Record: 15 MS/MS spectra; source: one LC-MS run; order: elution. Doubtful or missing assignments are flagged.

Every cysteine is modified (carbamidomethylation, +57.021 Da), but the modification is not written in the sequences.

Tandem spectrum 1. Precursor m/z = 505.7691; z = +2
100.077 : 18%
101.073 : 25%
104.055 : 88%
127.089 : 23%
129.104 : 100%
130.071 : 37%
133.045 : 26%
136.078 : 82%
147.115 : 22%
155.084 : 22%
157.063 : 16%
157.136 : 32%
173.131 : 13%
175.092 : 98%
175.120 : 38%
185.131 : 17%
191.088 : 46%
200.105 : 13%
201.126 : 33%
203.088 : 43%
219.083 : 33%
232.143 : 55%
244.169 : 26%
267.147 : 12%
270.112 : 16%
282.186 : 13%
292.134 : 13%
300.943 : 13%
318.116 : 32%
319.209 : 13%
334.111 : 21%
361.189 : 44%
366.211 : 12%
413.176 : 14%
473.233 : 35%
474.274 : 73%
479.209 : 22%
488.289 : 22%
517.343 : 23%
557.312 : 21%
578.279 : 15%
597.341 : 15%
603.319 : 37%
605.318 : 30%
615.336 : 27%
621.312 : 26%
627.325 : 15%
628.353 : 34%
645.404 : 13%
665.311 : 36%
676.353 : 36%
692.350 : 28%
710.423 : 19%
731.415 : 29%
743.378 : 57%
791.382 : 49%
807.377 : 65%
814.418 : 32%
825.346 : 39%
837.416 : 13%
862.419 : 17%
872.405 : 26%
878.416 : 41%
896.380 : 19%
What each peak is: 147.115 y1 +K, 517.343 y5, 645.404 y6 +Q, 201.126 y2-NH3, 136.078 imm. Y
Interpretation: SDYQVVTAK - 90%
Precursor error: +15.4 ppm

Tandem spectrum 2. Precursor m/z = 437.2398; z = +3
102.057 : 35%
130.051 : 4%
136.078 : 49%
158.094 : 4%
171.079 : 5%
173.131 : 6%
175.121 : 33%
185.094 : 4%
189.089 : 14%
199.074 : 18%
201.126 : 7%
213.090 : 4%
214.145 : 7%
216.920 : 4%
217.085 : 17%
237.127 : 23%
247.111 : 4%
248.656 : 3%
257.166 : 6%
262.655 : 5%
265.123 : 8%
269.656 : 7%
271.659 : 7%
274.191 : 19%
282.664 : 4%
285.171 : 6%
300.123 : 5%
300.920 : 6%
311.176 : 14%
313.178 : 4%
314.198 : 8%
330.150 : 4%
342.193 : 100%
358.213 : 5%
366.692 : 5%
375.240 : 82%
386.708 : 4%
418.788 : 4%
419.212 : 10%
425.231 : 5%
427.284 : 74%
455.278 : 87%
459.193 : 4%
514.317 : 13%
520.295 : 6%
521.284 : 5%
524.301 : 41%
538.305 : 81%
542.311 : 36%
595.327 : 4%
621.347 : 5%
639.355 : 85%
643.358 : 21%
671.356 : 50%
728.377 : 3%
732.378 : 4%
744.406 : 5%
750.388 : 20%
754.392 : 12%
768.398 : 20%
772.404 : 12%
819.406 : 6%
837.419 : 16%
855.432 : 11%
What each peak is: 175.121 y1 +R, 274.191 y2 +V, 375.240 y3 +T, 538.305 y4 +Y, 269.656 y4 2+, 639.355 y5 +T, 768.398 y6 +E, 855.432 y7 +S, 285.171 b3 +RGA, 342.193 b4 +G, 455.278 b5 +I, 542.311 b6 +S, 271.659 b6 2+, 671.356 b7 +E, 772.404 b8 +T, 386.708 b8 2+, 158.094 y1-NH3, 257.166 y2-NH3, 358.213 y3-NH3, 520.295 y4-H2O, 521.284 y4-NH3, 621.347 y5-H2O, 311.176 y5-H2O 2+, 750.388 y6-H2O, 837.419 y7-H2O, 419.212 y7-H2O 2+, 524.301 b6-H2O, 262.655 b6-H2O 2+, 754.392 b8-H2O, 314.198 a4, 427.284 a5, 514.317 a6, 643.358 a7, 744.406 a8, 173.131 IS-CO internal, 189.089 SE-CO internal, 199.074 SE-H2O internal, 201.126 IS internal, 217.085 SE internal, 237.127 TY-CO internal, 247.111 TY-H2O internal, 265.123 TY internal, 102.057 imm. E, 136.078 imm. Y
Interpretation: RGAGISETYTVR - 99%
Precursor error: +14.5 ppm

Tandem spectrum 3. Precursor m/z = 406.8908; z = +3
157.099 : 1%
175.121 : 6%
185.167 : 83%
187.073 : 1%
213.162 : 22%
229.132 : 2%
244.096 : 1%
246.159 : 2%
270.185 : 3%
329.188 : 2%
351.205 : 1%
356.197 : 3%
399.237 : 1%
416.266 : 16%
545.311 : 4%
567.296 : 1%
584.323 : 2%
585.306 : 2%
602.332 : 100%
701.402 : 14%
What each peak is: 585.306 y5-H2O
Interpretation: TGKVETDMPIK - 60% / none of these - 40%

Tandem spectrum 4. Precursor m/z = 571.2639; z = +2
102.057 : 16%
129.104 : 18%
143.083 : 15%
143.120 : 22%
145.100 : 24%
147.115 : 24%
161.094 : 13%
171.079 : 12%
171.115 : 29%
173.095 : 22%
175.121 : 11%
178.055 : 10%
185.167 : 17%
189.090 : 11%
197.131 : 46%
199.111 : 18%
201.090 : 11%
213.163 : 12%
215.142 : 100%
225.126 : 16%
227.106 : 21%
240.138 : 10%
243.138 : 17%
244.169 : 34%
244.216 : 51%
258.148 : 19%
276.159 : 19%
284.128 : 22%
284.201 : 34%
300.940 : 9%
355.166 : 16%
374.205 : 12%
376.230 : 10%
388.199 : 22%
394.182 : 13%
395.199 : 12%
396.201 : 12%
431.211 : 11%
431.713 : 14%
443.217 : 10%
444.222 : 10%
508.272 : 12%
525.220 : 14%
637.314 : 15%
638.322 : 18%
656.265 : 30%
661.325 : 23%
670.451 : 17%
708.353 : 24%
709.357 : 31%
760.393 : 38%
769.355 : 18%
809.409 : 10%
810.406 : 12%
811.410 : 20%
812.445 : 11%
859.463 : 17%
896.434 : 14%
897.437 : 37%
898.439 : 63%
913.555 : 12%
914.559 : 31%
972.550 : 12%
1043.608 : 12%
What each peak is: 147.115 y1 +K, 394.182 y3 +SC, 525.220 y4 +M, 656.265 y5 +M, 769.355 y6 +I, 201.090 b2 +EA, 129.104 y1-H2O, 284.128 b3-H2O, 355.166 b4-H2O, 102.057 a1, 173.095 a2
Interpretation: EATAIMMSCK - 90%
Precursor error: +13.6 ppm
Probable co-eluting peptide: AVLVVTSNDPK [z=2] - 171.115 b2, 244.169 y2, 284.201 b3, 661.325 y6, 760.393 y7, 859.463 y8, 972.550 y9

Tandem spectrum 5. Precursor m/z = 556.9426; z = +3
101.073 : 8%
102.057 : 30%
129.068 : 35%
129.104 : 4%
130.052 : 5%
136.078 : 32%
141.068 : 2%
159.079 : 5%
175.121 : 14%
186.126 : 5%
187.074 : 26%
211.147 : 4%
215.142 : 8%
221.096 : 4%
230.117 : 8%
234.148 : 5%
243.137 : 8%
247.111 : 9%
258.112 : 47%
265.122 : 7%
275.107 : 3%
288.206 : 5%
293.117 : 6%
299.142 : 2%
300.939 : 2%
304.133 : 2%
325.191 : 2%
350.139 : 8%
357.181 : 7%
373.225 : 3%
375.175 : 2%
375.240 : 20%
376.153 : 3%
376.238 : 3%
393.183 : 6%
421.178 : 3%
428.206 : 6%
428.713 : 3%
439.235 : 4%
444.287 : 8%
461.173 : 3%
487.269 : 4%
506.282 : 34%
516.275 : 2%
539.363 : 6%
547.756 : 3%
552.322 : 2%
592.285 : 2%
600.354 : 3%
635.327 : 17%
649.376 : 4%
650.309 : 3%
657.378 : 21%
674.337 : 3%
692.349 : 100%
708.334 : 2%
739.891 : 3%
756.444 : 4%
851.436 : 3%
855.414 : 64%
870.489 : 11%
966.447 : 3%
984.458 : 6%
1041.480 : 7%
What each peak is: 175.121 y1 +R, 439.235 y3 +YT, 552.322 y4 +I, 649.376 y5 +P, 325.191 y5 2+, 851.436 y7 +DS, 592.285 b5, 102.057 imm. E, 136.078 imm. Y
Interpretation: SKFDNPEDSPIYTR - 90%
Precursor error: +16.1 ppm
Probable co-eluting peptide: AGEYGEMSIR [z=2] - 129.068 b2, 258.112 b3, 288.206 y2, 375.240 y3, 421.178 b4, 506.282 y4, 635.327 y5, 692.349 y6, 855.414 y7, 984.458 y8, 1041.480 y9

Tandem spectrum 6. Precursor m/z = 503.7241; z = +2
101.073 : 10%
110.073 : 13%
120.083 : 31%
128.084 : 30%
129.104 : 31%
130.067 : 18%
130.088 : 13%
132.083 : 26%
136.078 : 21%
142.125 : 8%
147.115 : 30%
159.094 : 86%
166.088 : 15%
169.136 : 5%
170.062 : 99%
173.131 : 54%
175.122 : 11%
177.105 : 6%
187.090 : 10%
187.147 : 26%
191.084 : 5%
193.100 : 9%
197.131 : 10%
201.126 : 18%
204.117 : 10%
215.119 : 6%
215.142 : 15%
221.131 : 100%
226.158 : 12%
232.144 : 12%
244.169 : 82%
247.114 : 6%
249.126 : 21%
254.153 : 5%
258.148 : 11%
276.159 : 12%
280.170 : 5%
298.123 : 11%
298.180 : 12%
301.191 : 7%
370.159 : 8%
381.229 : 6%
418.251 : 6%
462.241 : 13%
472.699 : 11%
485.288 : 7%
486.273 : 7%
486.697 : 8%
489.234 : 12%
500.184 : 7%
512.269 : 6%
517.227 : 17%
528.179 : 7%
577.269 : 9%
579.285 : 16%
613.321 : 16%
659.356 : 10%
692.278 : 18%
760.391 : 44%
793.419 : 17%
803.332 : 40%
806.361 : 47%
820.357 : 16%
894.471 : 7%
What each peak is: 147.115 y1 +K, 276.159 y2 +E, 462.241 y3 +W, 577.269 y4 +D, 820.357 y6 +QD, 129.104 y1-H2O, 130.088 y1-NH3, 258.148 y2-H2O, 803.332 y6-NH3, 298.123 b2-NH3, 528.179 b4-NH3, 101.073 imm. Q, 159.094 imm. W
Interpretation: WQDDWEK - 99%
Precursor error: +14.3 ppm

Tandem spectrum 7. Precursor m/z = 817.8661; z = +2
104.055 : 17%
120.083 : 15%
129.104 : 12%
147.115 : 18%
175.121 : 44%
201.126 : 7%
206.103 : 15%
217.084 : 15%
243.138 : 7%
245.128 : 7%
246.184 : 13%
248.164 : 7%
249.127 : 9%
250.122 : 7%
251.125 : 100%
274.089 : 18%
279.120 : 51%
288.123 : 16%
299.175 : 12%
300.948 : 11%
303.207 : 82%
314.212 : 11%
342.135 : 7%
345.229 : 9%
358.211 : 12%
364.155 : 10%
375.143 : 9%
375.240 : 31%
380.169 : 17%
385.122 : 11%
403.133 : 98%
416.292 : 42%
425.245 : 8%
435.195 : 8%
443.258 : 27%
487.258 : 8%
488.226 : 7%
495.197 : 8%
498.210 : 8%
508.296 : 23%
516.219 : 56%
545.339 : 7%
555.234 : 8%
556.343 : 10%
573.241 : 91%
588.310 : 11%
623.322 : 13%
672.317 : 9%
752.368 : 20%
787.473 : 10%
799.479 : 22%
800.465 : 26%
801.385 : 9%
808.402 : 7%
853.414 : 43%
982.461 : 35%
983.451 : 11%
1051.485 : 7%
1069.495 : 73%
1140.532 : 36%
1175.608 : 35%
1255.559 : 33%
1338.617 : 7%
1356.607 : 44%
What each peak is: 175.121 y1 +R, 345.229 y3 +AV, 508.296 y4 +Y, 623.322 y5 +D, 752.368 y6 +E, 853.414 y7 +T, 982.461 y8 +E, 1069.495 y9 +S, 1140.532 y10 +A, 1255.559 y11 +D, 1356.607 y12 +T, 279.120 b2 +MF, 380.169 b3 +T, 495.197 b4 +D, 1051.485 y9-H2O, 251.125 a2, 217.084 TD internal, 249.127 FT internal, 288.123 TDA internal, 364.155 FTD internal, 435.195 FTDA internal, 104.055 imm. M, 120.083 imm. F
Interpretation: MFTDASETEDYAVR - 99%
Precursor error: +15.1 ppm
From protein: Glycerol kinase (glpK, A0AAW8RBP6)

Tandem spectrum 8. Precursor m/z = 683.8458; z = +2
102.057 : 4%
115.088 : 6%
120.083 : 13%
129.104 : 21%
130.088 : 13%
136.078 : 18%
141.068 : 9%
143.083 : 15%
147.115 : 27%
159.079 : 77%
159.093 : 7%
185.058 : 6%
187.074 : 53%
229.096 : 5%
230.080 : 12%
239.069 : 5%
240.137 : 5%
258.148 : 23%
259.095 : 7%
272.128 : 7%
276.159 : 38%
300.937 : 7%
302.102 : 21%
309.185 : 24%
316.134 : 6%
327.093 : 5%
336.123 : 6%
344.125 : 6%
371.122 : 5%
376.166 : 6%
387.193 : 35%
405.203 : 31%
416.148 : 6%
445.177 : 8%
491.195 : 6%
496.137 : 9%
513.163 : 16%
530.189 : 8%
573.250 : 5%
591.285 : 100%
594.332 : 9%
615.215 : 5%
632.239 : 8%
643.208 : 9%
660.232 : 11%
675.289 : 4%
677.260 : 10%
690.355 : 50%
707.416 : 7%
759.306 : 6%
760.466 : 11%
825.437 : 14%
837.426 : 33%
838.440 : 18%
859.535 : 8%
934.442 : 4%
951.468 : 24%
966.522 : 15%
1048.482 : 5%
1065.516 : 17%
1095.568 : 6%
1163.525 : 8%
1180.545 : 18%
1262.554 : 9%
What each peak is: 147.115 y1 +K, 594.332 y5, 707.416 y6 +I, 966.522 y9 +GAM, 1095.568 y10 +E, 143.083 b2 +AA, 272.128 b3 +E, 129.104 y1-H2O, 130.088 y1-NH3, 115.088 a2, 102.057 imm. E, 136.078 imm. Y
Interpretation: AAEEGAMIANYVK - 90%
Precursor error: +12.6 ppm
Probable co-eluting peptide: DADNNFVWEEK [z=2] - 187.074 b2, 276.159 y2, 302.102 b3, 405.203 y3, 416.148 b4, 530.189 b5, 591.285 y4, 677.260 b6, 690.355 y5, 837.426 y6, 951.468 y7, 1065.516 y8, 1180.545 y9

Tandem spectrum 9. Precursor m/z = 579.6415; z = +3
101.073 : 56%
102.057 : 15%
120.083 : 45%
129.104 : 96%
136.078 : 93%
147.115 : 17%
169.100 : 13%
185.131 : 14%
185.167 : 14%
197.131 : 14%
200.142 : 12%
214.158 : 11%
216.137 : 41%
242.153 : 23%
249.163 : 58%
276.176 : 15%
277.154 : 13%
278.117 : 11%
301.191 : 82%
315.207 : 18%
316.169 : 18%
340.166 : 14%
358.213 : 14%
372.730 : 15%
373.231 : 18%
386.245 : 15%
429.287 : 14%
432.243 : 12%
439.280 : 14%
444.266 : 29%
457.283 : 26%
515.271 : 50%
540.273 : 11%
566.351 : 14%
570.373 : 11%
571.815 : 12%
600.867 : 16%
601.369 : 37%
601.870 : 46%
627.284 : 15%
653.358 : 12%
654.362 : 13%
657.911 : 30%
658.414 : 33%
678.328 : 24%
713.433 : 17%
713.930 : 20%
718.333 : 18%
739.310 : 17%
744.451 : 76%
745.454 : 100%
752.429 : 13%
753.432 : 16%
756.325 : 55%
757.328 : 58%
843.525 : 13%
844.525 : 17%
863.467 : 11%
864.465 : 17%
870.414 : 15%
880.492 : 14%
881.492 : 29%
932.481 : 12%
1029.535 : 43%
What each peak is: 147.115 y1 +K, 315.207 y3 +PA, 932.481 y9, 1029.535 y10 +P, 515.271 y10 2+, 571.815 y11 2+ +L, 129.104 y1-H2O, 200.142 y2-H2O, 340.166 a3, 102.057 imm. E, 120.083 imm. F, 136.078 imm. Y
Interpretation: FGYNLLPSADSEKPAK - 90%
Precursor error: +14.1 ppm
From protein: Uncharacterized protein (CKN69_09365, A0A7Z8CXN1)

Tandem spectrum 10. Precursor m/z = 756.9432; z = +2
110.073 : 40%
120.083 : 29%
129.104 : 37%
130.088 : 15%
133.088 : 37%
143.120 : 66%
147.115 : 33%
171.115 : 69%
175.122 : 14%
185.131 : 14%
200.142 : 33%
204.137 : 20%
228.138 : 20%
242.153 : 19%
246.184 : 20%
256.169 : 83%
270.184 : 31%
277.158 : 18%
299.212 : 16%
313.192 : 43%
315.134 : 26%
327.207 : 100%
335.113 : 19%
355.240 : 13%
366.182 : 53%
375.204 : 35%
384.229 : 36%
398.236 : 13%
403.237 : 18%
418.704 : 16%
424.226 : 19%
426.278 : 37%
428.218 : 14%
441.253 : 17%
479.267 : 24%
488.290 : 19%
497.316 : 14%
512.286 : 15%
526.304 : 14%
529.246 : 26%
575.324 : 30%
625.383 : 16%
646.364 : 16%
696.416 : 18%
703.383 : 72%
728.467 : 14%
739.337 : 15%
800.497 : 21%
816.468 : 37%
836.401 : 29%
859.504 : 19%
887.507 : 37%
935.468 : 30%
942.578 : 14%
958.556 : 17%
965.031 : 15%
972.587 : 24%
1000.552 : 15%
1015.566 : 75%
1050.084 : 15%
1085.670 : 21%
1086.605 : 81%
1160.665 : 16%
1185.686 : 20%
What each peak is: 147.115 y1 +K, 204.137 y2 +G, 859.504 y8, 972.587 y9 +L, 1085.670 y10 +L, 315.134 b3 +EAN, 428.218 b4 +I, 129.104 y1-H2O, 130.088 y1-NH3
Interpretation: EANILLIEGIKDGK - 90%
Precursor error: +10.5 ppm

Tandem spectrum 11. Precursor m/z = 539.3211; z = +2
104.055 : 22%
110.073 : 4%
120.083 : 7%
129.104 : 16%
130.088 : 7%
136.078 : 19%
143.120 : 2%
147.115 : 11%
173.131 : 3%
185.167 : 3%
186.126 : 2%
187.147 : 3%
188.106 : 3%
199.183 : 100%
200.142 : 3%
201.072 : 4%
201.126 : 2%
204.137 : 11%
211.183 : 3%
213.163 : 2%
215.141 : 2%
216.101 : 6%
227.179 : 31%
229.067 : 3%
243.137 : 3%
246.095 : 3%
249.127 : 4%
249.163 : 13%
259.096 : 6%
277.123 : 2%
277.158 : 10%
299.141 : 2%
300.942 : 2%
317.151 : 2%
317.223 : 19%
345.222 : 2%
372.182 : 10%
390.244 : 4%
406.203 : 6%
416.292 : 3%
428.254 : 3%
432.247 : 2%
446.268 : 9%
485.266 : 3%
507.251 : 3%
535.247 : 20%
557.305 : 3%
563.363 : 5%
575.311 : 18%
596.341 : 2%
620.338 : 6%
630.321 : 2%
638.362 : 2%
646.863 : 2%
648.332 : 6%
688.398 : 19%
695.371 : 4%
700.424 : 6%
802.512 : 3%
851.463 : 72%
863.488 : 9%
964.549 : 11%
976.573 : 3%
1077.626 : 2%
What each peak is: 147.115 y1 +K, 204.137 y2 +G, 317.223 y3 +I, 446.268 y4 +E, 575.311 y5 +E, 688.398 y6 +L, 851.463 y7 +Y, 964.549 y8 +I, 227.179 b2 +II, 390.244 b3 +Y, 129.104 y1-H2O, 130.088 y1-NH3, 186.126 y2-H2O, 428.254 y4-H2O, 557.305 y5-H2O, 199.183 a2, 215.141 LE-CO internal, 243.137 LE internal, 249.163 IY-CO internal, 259.096 EE internal, 277.158 IY internal, 372.182 LEE internal, 406.203 YLE internal, 485.266 LEEI internal, 535.247 YLEE internal, 136.078 imm. Y
Interpretation: IIYLEEIGK - 99%
Precursor error: +14.7 ppm
From protein: 3-dehydroquinate synthase (aroB, A0AAW8RAM8)

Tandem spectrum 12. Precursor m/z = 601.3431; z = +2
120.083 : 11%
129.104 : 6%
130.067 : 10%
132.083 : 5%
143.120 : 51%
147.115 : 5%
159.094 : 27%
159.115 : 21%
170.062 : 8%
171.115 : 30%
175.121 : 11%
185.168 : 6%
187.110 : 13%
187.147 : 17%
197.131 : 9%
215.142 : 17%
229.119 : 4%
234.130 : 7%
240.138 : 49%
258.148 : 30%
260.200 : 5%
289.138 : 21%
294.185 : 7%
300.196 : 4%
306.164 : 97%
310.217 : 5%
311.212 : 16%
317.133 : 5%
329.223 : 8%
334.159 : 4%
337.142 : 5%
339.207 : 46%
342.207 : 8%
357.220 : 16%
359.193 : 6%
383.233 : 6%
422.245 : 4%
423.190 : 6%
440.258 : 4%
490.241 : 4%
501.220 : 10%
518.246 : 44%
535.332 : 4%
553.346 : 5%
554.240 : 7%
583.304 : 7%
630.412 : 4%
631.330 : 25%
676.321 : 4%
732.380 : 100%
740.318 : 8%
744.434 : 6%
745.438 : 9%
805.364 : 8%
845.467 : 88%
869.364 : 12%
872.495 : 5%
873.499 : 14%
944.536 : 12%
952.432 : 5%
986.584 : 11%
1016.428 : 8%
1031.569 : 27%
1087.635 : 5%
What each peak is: 175.121 y1 +R, 306.164 y2 +M, 518.246 y4 +PD, 631.330 y5 +L, 732.380 y6 +T, 845.467 y7 +I, 944.536 y8 +V, 1031.569 y9 +S, 171.115 b2 +GI, 258.148 b3 +S, 357.220 b4 +V, 289.138 y2-NH3, 501.220 y4-NH3, 240.138 b3-H2O, 339.207 b4-H2O, 553.346 b6-H2O, 143.120 a2, 329.223 a4, 159.115 SV-CO internal, 187.110 SV internal, 187.147 IT-CO internal, 197.131 IT-H2O internal, 215.142 IT internal, 300.196 ISV internal
Interpretation: GISVITLPDMR - 99%
Precursor error: +15.0 ppm
From protein: D-alanine aminotransferase (dat, A0A7Z8CYZ4)

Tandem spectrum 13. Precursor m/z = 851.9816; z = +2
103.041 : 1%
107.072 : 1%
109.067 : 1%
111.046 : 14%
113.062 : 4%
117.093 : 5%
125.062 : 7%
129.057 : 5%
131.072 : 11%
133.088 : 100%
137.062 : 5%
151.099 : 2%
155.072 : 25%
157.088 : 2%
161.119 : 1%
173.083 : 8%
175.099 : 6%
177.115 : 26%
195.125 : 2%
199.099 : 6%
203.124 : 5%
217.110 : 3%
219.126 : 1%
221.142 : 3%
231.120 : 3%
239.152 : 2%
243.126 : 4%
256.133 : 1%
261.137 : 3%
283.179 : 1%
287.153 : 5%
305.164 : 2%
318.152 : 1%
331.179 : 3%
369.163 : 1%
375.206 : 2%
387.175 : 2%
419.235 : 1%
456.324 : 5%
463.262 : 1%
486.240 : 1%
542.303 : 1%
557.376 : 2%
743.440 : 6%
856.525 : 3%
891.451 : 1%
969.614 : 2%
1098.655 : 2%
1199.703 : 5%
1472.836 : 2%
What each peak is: 456.324 y4, 557.376 y5 +T, 743.440 y7 +GE, 856.525 y8 +I, 969.614 y9 +L, 1098.655 y10 +E, 1199.703 y11 +T, 1472.836 y14 +SSV, 231.120 b2 +MV, 318.152 b3 +S, 387.175 b4-H2O, 486.240 b5-H2O, 203.124 a2
Interpretation: MVSSVTELIGETPIVK - 90%
Precursor error: +15.5 ppm
From protein: Cysteine synthase (cysK, A0A7Z8CYT5)

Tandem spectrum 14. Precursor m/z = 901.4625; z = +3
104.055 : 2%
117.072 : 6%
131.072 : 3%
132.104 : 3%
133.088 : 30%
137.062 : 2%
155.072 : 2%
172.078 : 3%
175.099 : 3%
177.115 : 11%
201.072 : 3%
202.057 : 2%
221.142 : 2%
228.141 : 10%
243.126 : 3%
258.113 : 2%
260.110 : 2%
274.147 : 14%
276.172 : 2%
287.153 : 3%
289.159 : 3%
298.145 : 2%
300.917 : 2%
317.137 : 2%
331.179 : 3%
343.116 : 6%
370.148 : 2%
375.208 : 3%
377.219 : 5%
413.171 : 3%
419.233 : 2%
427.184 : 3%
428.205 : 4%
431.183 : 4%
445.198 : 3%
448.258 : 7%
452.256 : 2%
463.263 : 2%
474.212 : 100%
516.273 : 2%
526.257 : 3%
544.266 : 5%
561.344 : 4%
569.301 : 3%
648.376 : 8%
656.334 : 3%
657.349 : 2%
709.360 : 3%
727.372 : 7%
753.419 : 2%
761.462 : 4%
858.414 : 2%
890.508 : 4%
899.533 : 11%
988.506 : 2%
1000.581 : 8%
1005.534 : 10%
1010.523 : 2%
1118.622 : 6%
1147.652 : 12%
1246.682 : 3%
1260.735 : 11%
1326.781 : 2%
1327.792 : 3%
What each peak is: 276.172 y2 +TR, 377.219 y3 +T, 448.258 y4 +A, 561.344 y5 +I, 648.376 y6 +S, 761.462 y7 +L, 890.508 y8 +E, 1005.534 y9 +D, 1118.622 y10 +L, 1246.682 y11 +Q, 258.113 b3 +AAD, 569.301 b6 +PLT, 656.334 b7 +S, 727.372 b8 +A, 1010.523 b11 +PSV, 709.360 b8-H2O, 104.055 imm. M
Interpretation: AADPLTSAPSVVSEMQLDELSIATTR - 90%
Precursor error: +6.5 ppm
From protein: Aspartate--tRNA ligase (aspS, A0A7Z8CXB2)

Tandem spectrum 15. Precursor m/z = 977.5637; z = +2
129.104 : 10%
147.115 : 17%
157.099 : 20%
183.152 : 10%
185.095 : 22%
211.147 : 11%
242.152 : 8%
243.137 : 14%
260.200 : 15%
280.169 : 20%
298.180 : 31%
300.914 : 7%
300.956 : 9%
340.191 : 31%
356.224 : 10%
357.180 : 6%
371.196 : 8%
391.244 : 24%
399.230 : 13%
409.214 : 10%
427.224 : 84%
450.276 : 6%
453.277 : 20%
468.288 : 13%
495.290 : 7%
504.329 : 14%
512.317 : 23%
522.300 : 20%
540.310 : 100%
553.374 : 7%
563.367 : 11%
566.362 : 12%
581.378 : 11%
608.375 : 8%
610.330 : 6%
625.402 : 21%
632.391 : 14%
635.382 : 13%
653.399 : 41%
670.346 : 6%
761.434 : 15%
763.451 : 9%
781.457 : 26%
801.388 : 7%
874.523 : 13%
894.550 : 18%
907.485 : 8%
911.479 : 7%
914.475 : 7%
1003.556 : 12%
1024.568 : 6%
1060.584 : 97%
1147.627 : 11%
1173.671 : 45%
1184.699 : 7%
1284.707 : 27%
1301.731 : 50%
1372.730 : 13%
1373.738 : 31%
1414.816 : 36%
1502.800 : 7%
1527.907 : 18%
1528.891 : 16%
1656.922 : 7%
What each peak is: 147.115 y1 +K, 260.200 y2 +L, 391.244 y3 +M, 504.329 y4 +L, 632.391 y5 +Q, 761.434 y6 +E, 874.523 y7 +I, 1003.556 y8 +E, 1060.584 y9 +G, 1173.671 y10 +L, 1301.731 y11 +Q, 1414.816 y12 +I, 1527.907 y13 +L, 185.095 b2 +SP, 298.180 b3 +L, 427.224 b4 +E, 540.310 b5 +L, 653.399 b6 +I, 781.457 b7 +Q, 894.550 b8 +L, 129.104 y1-H2O, 1284.707 y11-NH3, 280.169 b3-H2O, 409.214 b4-H2O, 522.300 b5-H2O, 635.382 b6-H2O, 763.451 b7-H2O, 157.099 a2, 399.230 a4, 512.317 a5, 625.402 a6, 183.152 PL-CO internal, 211.147 PL internal, 242.152 IQ internal, 243.137 LE internal, 340.191 PLE internal, 356.224 LEL internal, 371.196 IEQ internal, 453.277 PLEL internal, 566.362 PLELI internal
Interpretation: SPLELIQLGEIEQLMLK - 99%
Precursor error: +13.9 ppm
From protein: Glutathione biosynthesis bifunctional protein GshAB (gshAB, A0AAW8R9R6)

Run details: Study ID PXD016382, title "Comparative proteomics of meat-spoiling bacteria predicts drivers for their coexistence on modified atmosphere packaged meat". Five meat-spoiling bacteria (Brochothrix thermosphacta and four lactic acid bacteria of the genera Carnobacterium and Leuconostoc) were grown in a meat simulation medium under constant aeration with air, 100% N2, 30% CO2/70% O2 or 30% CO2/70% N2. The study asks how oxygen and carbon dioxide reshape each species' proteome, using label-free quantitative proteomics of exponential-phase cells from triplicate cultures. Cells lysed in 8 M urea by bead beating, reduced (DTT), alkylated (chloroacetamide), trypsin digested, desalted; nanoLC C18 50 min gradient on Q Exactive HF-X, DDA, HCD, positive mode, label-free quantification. Experimental condition: material: bacterial cells; medium: meat simulation medium; time: exponential growth phase. Protease used: trypsin. The mass spectrometer used was Q Exactive HF-X, with HCD as the fragmentation method.